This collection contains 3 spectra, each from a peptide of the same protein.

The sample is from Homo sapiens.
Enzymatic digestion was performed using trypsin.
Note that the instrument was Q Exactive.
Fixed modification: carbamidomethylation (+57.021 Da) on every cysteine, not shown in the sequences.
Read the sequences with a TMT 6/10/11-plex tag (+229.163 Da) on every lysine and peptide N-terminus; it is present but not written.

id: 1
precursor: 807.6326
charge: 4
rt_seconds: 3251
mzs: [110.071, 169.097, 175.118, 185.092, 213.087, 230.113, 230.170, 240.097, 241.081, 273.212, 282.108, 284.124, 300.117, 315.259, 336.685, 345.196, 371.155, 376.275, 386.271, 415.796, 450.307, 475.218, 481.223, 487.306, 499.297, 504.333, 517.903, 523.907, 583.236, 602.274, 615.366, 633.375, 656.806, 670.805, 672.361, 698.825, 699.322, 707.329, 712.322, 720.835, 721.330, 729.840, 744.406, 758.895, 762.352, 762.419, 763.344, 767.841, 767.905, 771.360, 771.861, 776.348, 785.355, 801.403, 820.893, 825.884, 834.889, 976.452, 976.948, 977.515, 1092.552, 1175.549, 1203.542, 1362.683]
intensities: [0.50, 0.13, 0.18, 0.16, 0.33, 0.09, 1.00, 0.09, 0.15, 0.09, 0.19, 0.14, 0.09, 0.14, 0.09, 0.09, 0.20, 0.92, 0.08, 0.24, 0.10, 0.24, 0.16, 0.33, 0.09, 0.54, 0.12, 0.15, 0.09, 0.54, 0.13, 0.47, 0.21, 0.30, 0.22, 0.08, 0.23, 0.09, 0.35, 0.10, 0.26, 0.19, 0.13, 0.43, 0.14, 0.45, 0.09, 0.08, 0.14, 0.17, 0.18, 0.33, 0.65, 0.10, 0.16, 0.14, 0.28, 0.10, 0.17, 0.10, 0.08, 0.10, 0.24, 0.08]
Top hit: RGGGDEESGEHTQVPADSPDSQEEQK [99%]
Interpreted peaks: 110.071 Imm-H, 169.097 int(PA), 185.092 int(SP), 213.087 int(PD), 230.113 int(TQ), 230.170 whole tag, 282.108 int(DSP-18), 284.124 int(PAD), 300.117 int(DSP), 336.685 b5^2, 371.155 int(PADS), 376.275 y1, 386.271 b1, 481.223 b12^3, 487.306 y2-17, 504.333 y2, 523.907 b13^3, 583.236 int(PADSPD), 602.274 b10^2, 615.366 y3-18, 633.375 y3, 670.805 b11^2, 672.361 b5, 712.322 b12-18^2, 721.330 b12^2, 744.406 y4-18, 762.419 y4, 771.360 y12-18^2, 771.861 y12-17^2, 776.348 b13-18^2, 785.355 b13^2, 801.403 b6, 820.893 y13-18^2, 825.884 b14-18^2, 834.889 b14^2, 976.452 b17^2, 976.948 b17^2 iso1, 977.515 y6, 1175.549 a10, 1203.542 b10

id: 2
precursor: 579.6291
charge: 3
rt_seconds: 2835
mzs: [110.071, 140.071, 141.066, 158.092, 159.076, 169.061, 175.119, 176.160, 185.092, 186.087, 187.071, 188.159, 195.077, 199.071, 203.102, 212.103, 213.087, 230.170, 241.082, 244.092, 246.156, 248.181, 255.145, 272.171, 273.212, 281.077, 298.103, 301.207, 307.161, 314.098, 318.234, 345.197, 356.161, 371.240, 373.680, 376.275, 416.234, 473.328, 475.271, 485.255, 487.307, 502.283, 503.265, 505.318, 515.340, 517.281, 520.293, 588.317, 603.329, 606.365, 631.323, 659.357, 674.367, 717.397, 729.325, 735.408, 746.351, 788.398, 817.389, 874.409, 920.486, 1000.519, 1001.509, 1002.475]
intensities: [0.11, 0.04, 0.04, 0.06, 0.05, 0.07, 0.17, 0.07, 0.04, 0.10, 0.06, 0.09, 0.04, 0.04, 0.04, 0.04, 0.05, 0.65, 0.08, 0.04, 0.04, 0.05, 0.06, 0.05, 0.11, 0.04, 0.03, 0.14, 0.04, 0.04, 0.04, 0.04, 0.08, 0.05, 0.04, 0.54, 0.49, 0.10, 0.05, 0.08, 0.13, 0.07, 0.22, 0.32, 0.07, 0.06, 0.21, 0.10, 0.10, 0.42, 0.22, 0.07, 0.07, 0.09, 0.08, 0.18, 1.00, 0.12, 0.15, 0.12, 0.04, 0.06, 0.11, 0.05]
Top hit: ADSQDAGQETEK [99%]
Interpreted peaks: 158.092 int(GQ-28), 159.076 int(DA-28), 186.087 int(GQ), 187.071 int(DA), 230.170 whole tag, 244.092 int(QD), 273.212 a1, 301.207 b1, 376.275 y1, 416.234 b2, 475.271 a3, 485.255 b3-18, 487.307 y2-18, 503.265 b3, 505.318 y2, 603.329 a4, 606.365 y3, 631.323 b4, 717.397 y4-18, 729.325 b5-17, 735.408 y4, 746.351 b5, 817.389 b6, 874.409 b7, 920.486 y6, 1002.475 b8

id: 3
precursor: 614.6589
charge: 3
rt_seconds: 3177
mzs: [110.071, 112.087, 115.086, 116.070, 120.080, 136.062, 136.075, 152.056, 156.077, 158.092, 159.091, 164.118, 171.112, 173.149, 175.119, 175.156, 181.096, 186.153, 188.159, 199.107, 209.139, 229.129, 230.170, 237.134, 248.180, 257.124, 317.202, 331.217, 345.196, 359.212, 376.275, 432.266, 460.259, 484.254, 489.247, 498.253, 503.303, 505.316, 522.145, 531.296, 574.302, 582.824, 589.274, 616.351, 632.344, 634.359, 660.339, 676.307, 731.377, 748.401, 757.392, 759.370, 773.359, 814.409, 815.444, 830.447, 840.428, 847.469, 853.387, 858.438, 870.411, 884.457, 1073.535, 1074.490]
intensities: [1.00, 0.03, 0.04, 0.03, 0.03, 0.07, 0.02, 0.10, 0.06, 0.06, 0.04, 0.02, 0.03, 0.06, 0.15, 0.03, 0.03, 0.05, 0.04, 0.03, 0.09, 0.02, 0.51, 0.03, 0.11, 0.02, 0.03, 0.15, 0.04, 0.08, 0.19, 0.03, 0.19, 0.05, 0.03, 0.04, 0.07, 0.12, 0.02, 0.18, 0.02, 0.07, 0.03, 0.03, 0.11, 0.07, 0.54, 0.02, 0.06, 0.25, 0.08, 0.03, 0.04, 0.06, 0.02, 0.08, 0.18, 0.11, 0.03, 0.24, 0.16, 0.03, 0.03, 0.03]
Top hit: TEAEPTHVNEEK [99%]
Interpreted peaks: 110.071 Imm-H, 171.112 int(PT-28), 181.096 int(PT-18), 199.107 int(PT), 209.139 int(HV-28), 230.170 whole tag, 237.134 int(HV), 331.217 b1, 376.275 y1, 432.266 a2, 460.259 b2, 484.254 y6-17^2, 489.247 b7-18^2, 498.253 b7^2, 503.303 a3, 505.316 y2, 531.296 b3, 616.351 y3-18, 632.344 a4, 634.359 y3, 660.339 b4, 731.377 y4-17, 748.401 y4, 757.392 b5, 830.447 y5-17, 840.428 b6-18, 847.469 y5, 858.438 b6
Probable second peptide in the scan: EPPSPGMER, charge 2, m/z 614.81; its peaks: 175.119 y1, 589.274 y5, 676.307 y6, 773.359 y7, 870.411 y8

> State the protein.
A-kinase anchor protein 12 (AKAP12, Q02952).